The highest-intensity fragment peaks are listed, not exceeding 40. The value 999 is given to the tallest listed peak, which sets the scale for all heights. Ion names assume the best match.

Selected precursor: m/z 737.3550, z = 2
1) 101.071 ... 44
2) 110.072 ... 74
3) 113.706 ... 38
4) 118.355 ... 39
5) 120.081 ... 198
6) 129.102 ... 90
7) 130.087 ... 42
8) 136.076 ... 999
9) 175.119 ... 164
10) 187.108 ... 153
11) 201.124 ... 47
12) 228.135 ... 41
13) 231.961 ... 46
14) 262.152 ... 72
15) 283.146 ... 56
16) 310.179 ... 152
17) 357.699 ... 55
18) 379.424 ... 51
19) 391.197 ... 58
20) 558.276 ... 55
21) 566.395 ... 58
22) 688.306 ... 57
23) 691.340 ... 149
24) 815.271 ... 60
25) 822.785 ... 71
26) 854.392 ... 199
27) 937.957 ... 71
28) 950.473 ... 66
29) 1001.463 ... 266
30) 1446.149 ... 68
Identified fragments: immonium Y 136.076 | y8 1001.463 | y7 854.392 | immonium F 120.081 | y1 175.119 | b3 310.179 | y6 691.340 | y2 262.152 | b8-H2O 950.473 | y3 391.197 | immonium Q 101.071
Possible sequences:
1. [Gln->pyro-Glu]-QVVYFYGKDESR (confidence 0.99)
Bond coverage: 7 of 11
Source protein: Uncharacterized protein (FUT82_15435, A0A0B7GUU1)
Protein positions: 286-297
Precursor neutral mass: 1472.695 Da
Order taken from the database: Q1-V3, G7-D9

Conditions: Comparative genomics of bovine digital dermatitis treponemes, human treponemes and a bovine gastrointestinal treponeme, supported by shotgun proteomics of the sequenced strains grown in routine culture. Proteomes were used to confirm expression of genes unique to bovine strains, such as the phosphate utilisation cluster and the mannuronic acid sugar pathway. Experimental condition: material: cell pellet. The sample was digested using trypsin. Acquired on Q Exactive.